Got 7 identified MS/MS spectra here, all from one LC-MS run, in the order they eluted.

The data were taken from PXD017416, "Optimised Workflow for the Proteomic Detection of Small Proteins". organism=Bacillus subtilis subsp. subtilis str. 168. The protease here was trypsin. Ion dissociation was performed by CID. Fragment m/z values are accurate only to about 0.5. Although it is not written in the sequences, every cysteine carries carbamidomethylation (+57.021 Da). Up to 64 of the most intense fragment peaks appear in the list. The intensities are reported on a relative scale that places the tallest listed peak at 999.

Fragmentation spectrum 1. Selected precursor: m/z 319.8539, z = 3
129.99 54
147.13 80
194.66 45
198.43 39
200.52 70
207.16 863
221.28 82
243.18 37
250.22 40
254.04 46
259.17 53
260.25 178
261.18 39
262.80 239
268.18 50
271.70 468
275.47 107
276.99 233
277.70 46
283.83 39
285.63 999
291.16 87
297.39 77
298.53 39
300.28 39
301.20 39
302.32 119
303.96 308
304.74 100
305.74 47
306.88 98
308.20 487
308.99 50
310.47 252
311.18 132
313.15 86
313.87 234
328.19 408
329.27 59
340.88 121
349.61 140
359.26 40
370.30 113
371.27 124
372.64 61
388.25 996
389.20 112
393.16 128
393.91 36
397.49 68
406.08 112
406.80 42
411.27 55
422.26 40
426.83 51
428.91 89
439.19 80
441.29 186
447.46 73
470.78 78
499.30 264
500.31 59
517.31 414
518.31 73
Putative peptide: GRNLEQLK - 99%
Mass error: -0.5 ppm
Protein's organism: Bacillus subtilis
Residues whose order the peaks leave open: G1-N3
Ions assigned: 147.13 is y1, 221.28 is b4 2+, 259.17 is y4 2+, 260.25 is y2, 285.63 is b5 2+, 311.18 is b3-NH3, 313.87 is prec-H2O 3+, 328.19 is b3, 340.88 is b6-H2O 2+, 349.61 is b6 2+, 370.30 is y3-H2O, 371.27 is y3-NH3, 388.25 is y3, 389.20 is y3 13C, 441.29 is b4, 517.31 is y4, 518.31 is y4 13C

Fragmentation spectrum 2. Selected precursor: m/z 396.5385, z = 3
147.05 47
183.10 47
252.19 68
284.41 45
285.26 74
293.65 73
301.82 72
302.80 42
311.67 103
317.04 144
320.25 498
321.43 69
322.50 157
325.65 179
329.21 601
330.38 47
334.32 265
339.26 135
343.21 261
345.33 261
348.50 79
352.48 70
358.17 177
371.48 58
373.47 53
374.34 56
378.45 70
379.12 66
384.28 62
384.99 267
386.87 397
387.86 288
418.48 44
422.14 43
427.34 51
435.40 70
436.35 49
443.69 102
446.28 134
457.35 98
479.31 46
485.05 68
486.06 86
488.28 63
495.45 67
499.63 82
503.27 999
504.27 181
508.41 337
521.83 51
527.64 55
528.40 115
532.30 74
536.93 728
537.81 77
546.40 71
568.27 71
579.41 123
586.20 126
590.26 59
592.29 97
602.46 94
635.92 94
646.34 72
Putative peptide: DGERQVGEVAK - 99%
Mass error: -0.5 ppm
Protein's organism: Bacillus subtilis
Residues whose order the peaks leave open: R4-Q5, V9-A10
Ions assigned: 147.05 is y1, 252.19 is y5 2+, 317.04 is y3, 334.32 is b6-H2O 2+, 339.26 is y9 3+, 343.21 is b6 2+, 443.69 is y8 2+, 446.28 is y4, 503.27 is y5, 504.27 is y5 13C, 508.41 is y9 2+, 536.93 is y10 2+, 586.20 is b5, 602.46 is y6

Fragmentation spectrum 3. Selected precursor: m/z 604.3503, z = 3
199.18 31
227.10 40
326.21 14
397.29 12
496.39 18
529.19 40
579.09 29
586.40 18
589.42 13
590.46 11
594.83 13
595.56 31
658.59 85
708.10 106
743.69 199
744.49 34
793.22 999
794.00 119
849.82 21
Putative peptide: LIVAVVQDQDSNRLLK - 90%
Mass error: -1.2 ppm
Protein's organism: Bacillus subtilis
Residues whose order the peaks leave open: Q7-K16
Ions assigned: 199.18 is a2, 227.10 is b2, 326.21 is b3, 397.29 is b4, 496.39 is b5, 595.56 is b6, 658.59 is y11 2+, 708.10 is y12 2+, 743.69 is y13 2+, 793.22 is y14 2+, 849.82 is y15 2+

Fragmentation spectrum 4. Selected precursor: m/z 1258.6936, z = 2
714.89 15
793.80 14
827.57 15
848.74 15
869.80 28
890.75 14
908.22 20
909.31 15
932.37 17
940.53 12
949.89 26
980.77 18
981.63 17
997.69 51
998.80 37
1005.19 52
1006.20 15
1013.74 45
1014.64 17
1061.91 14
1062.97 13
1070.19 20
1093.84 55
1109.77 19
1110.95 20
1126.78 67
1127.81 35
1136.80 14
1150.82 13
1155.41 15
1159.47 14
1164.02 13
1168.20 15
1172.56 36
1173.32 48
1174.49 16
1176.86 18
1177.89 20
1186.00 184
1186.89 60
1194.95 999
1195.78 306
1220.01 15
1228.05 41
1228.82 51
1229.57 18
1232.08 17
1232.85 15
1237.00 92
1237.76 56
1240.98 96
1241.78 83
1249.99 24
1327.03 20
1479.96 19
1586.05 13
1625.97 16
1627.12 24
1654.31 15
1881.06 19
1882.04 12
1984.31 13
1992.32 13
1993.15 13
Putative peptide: YTLLPNTAGASTAEEAVRIARLAK - 99%
Mass error: -1.3 ppm
Protein's organism: Bacillus subtilis
Residues whose order the peaks leave open: Y1-L3, P5-N6, T7-E14, A16-R21, L22-A23
Ions assigned: 908.22 is y18 2+, 997.69 is y9, 998.80 is y9 13C, 1013.74 is y20 2+, 1070.19 is y21 2+, 1093.84 is b21 2+, 1126.78 is y10, 1127.81 is y10 13C, 1172.56 is b12-H2O, 1186.00 is b23 2+

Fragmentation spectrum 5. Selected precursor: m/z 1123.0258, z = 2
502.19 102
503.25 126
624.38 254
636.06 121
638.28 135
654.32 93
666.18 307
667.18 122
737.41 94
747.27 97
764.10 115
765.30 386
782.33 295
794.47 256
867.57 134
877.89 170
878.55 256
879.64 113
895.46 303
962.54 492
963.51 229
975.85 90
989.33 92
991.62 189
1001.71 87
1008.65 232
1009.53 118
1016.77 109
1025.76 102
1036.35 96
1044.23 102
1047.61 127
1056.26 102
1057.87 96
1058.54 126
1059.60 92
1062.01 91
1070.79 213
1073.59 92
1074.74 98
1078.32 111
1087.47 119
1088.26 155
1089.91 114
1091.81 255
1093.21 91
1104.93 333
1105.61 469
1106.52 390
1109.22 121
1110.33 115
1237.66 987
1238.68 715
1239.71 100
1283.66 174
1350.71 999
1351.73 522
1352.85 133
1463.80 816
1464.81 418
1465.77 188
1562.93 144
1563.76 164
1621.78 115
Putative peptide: QEFDYVIIDCPAGIEQGYK - 99%
Mass error: -1.7 ppm
Protein's organism: Bacillus subtilis
Residues whose order the peaks leave open: Q1-Y5, D9-C10, P11-A12, E15-K19
Ions assigned: 502.19 is b4-H2O, 503.25 is b4-NH3, 624.38 is y5, 737.41 is y6, 765.30 is b6-NH3, 782.33 is b6, 794.47 is y7, 867.57 is a7, 878.55 is b7-NH3, 879.64 is b7-NH3 13C, 895.46 is b7, 962.54 is y9, 963.51 is y9 13C, 991.62 is b8-NH3, 1008.65 is b8, 1009.53 is b8 13C, 1105.61 is b9-H2O or y10-NH3, 1237.66 is y11, 1238.68 is y11 13C, 1283.66 is b10, 1350.71 is y12, 1351.73 is y12 13C, 1463.80 is y13, 1464.81 is y13 13C, 1562.93 is y14, 1563.76 is y14 13C, 1621.78 is b14

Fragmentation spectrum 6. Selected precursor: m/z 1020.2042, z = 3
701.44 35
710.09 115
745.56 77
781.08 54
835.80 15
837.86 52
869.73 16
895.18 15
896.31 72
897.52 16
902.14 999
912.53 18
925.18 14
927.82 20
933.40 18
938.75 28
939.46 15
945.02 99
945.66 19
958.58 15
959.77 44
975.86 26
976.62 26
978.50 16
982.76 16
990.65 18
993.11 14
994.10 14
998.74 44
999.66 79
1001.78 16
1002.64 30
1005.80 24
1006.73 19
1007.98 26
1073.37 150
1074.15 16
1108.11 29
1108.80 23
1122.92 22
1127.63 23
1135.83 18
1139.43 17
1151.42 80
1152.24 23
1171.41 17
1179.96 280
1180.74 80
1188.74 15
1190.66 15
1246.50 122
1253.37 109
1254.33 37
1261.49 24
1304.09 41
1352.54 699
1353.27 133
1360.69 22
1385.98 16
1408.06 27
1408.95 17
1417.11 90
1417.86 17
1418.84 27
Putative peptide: LLEPTFGGVNLEDIAAPNCFIIEERLK - 99%
Mass error: +2.0 ppm
Protein's organism: Bacillus subtilis
Residues whose order the peaks leave open: P4-T5, G8-V9, N10-L11, E12-A15, P17-K27
Ions assigned: 701.44 is b6, 710.09 is y11 2+ or y18-H2O 3+, 745.56 is y12 2+, 902.14 is y24 3+, 945.02 is y25 3+, 959.77 is y16 2+, 1073.37 is y18 2+, 1127.63 is b21-H2O 2+, 1151.42 is y20 2+, 1179.96 is y21 2+, 1253.37 is y22 2+, 1352.54 is y24 2+, 1417.11 is y25 2+, 1418.84 is y11

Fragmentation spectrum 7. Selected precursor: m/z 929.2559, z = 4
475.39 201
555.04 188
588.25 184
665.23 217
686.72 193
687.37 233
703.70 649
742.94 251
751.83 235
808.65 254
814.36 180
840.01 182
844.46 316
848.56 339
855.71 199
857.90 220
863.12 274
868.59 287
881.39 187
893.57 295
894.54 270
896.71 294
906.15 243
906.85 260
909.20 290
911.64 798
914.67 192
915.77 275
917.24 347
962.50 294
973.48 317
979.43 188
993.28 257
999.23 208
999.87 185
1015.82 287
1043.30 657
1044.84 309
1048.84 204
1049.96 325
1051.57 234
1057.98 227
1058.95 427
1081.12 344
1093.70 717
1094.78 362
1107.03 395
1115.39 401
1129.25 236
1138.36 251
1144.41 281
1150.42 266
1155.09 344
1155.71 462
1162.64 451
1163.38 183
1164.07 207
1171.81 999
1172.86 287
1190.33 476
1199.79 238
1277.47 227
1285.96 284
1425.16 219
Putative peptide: LEELGVHAIMPGASPIGSGQGILNPLNLSFIIEQAK - 90%
Mass error: +2.2 ppm
Protein's organism: Bacillus subtilis
Residues whose order the peaks leave open: L1-I9, P11-S14, G17-G19, G21-I22, L23-N24, P25-L26, N27-S29, F30-I31, E33-K36
Ions assigned: 475.39 is y4, 588.25 is y5, 703.70 is b14 2+, 751.83 is b15 2+, 808.65 is b16 2+, 848.56 is y7, 909.20 is b19 2+, 962.50 is b9, 973.48 is b20 2+, 1049.96 is y20 2+, 1057.98 is b22 2+, 1093.70 is b10, 1094.78 is b10 13C, 1107.03 is y21 2+, 1155.09 is y22 2+, 1162.64 is y10, 1171.81 is b24 2+